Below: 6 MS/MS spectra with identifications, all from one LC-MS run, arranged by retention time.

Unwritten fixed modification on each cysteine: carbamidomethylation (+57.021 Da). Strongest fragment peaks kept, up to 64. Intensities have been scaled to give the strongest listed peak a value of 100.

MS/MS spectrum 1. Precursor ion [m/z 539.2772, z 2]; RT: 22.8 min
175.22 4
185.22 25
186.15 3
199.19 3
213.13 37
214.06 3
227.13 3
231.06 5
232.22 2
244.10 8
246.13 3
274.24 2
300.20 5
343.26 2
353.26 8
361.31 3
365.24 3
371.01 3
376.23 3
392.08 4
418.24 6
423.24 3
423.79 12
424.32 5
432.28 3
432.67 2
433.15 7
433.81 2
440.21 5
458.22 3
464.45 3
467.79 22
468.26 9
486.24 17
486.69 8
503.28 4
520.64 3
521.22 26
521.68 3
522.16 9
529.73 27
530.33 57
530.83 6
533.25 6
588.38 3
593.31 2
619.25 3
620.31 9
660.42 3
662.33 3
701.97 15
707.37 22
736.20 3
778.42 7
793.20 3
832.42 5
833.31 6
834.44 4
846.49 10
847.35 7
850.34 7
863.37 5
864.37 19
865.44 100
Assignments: 175.22 is y1+ | 274.24 is y2+ | 361.31 is y3+ | 418.24 is y4+ | 533.25 is y5+ | 620.31 is y6+ | 707.37 is y7+ | 778.42 is y8+ | 865.44 is y9+ | 213.13 is b2+ | 300.20 is b3+ | 458.22 is b5+ | 660.42 is b7+ | 353.26 is b4-H2O+ | 440.21 is b5-H2O+ | 185.22 is a2+ | 530.33 is prec-H2O++
Rank 1: IVSASSDGSVR
Reliability: firm
Mods: none
Explained intensity: 49%
Backbone bonds with an ion: 9 of 10
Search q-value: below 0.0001
Neutral mass: 1076.540 Da

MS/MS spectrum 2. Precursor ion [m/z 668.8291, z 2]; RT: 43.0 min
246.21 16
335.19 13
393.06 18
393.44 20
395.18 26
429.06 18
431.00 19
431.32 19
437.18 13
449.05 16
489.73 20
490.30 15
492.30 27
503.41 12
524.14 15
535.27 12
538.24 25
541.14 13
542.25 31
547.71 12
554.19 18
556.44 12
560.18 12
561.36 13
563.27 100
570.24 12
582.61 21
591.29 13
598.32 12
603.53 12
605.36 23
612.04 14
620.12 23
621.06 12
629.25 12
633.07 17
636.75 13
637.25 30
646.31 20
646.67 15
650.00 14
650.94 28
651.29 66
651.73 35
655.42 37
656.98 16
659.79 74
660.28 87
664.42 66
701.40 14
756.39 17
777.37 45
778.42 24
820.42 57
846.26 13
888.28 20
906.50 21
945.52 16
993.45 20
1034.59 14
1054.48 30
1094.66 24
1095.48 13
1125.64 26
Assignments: 563.27 is y5+ | 664.42 is y6+ | 777.37 is y7+ | 906.50 is y8+ | 993.45 is y9+ | 1094.66 is y10+ | 431.32 is b4+ | 560.18 is b5+ | 646.31 is y6-H2O+ | 542.25 is b5-H2O+ | 655.42 is b6-H2O+ | 756.39 is b7-H2O+ | 660.28 is prec-H2O++ | 778.42 is y7+ M+1 | 1095.48 is y10+ M+1
Rank 1: ELTSEITNTSNK
Reliability: firm
Mods: none
Explained intensity: 35%
Backbone bonds with an ion: 6 of 11
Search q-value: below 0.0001
Neutral mass: 1335.644 Da

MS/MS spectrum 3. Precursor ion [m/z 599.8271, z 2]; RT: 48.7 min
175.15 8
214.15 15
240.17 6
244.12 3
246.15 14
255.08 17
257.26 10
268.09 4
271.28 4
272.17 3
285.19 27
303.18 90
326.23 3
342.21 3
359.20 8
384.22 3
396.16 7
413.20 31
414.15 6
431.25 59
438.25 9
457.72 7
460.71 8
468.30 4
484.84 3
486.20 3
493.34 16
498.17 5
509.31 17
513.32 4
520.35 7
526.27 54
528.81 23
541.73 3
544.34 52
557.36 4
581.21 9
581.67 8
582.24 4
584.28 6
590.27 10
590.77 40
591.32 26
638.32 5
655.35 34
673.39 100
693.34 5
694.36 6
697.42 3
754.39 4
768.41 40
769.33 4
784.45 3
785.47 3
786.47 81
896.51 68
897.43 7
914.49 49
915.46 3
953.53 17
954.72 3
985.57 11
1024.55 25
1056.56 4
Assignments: 175.15 is y1+ | 246.15 is y2+ | 303.18 is y3+ | 431.25 is y4+ | 544.34 is y5+ | 673.39 is y6+ | 786.47 is y7+ | 914.49 is y8+ | 457.72 is y8++ | 985.57 is y9+ | 493.34 is y9++ | 1056.56 is y10+ | 528.81 is y10++ | 214.15 is b3+ | 285.19 is b4+ | 413.20 is b5+ | 655.35 is b7+ | 768.41 is b8+ | 896.51 is b9+ | 953.53 is b10+ | 1024.55 is b11+ | 396.16 is b5-NH3+ | 509.31 is b6-NH3+ | 638.32 is b7-NH3+ | 257.26 is a4+ | 526.27 is b6+ or y5-H2O+ | 590.77 is prec-H2O++ | 915.46 is y8+ M+1 | 954.72 is b10+ M+1
Rank 1: AAAAQLELQGAR
Reliability: firm
Mods: none
Explained intensity: 82%
Backbone bonds with an ion: 10 of 11
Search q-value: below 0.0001
Neutral mass: 1197.640 Da

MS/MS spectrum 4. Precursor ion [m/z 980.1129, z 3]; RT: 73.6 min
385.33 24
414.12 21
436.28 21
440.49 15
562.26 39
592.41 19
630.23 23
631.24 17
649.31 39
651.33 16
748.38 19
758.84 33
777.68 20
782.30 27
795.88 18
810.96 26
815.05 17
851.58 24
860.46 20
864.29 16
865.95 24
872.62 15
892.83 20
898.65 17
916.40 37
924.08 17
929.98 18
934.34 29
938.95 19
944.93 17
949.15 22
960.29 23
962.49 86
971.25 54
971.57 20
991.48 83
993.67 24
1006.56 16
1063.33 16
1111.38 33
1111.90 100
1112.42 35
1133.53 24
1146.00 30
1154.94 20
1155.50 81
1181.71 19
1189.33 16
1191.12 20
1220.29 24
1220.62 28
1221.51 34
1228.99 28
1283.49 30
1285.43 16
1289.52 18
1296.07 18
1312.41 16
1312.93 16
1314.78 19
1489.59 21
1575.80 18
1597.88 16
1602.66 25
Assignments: 562.26 is y6+ | 649.31 is y7+ | 748.38 is y8+ | 934.34 is y10+ | 991.48 is y11+ | 1133.53 is y13+ | 1220.62 is y14+ | 971.25 is y22++ | 1063.33 is y24++ | 1111.90 is y25++ | 1155.50 is y26++ | 1312.41 is y29++ | 630.23 is b6+ | 1283.49 is b13+ | 938.95 is b20++ | 1146.00 is b25++ | 1189.33 is b26++ | 1289.52 is b29++ | 1181.71 is y27-H2O++ | 929.98 is b20-H2O++
Rank 1: SEVNEASPSPEGVGHAAVSAAGGEVSGGSEGR
Reliability: good
Mods: none
Explained intensity: 41%
Backbone bonds with an ion: 15 of 31
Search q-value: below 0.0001
Neutral mass: 2937.317 Da

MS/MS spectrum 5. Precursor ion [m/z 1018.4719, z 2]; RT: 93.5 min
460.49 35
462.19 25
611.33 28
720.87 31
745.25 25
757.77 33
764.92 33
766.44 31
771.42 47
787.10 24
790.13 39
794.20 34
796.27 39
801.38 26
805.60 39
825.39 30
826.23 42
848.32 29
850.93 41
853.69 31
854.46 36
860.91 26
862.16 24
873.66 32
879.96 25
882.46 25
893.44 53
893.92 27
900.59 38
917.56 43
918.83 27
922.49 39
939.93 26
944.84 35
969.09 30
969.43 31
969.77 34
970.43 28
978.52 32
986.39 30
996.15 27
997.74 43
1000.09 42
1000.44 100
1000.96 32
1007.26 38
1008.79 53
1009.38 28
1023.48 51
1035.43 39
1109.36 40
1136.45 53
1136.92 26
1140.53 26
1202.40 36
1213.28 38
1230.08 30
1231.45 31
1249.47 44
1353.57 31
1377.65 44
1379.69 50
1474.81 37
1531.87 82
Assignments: 794.20 is y6+ | 922.49 is y7+ | 1023.48 is y8+ | 1136.45 is y9+ | 1249.47 is y10+ | 1377.65 is y11+ | 1474.81 is y12+ | 1531.87 is y13+ | 766.44 is y13++ | 787.10 is b7+ | 900.59 is b8+ | 882.46 is b8-H2O+ | 1009.38 is prec-H2O++
Rank 1: LM(ox)DEGPQLLTQMNECIK
Reliability: firm
Mods: oxidation on M2
Explained intensity: 23%
Backbone bonds with an ion: 8 of 16
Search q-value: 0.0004
Neutral mass: 2034.929 Da

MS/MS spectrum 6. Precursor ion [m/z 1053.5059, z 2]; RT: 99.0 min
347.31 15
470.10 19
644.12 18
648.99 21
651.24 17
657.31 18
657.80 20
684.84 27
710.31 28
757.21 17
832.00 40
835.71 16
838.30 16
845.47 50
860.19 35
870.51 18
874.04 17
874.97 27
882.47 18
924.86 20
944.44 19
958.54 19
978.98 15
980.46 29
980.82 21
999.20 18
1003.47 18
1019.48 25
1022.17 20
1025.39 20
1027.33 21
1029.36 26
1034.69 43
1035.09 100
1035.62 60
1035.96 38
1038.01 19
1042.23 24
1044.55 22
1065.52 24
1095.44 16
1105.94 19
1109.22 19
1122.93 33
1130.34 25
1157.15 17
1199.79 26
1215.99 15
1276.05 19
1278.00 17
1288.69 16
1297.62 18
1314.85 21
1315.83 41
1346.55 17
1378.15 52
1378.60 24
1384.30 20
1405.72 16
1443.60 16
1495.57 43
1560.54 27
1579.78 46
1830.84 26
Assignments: 347.31 is y3+ | 845.47 is y8+ | 958.54 is y9+ | 1579.78 is y15+ | 1830.84 is b18+ | 870.51 is b9-H2O+ | 1130.34 is b11-H2O+ | 1044.55 is prec-H2O++
Rank 1: LAQDVGSCGEMLSQLGLAEK
Reliability: good
Mods: only the fixed ones
Explained intensity: 14%
Backbone bonds with an ion: 5 of 19
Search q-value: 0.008
Neutral mass: 2104.997 Da

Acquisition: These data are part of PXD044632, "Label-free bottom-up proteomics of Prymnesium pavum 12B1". The sample comes from Prymnesium parvum. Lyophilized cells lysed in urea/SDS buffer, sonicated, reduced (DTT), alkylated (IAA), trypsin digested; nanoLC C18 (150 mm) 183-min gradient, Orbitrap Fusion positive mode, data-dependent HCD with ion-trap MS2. The sample: strain: 12B1; material: lyophilized cell pellet; extract: tryptic peptides (urea/SDS lysate). Proteolytic enzyme: trypsin. Fragmentation: CID; instrument: Orbitrap Fusion. MS2 resolution: low (0.5 m/z tolerance).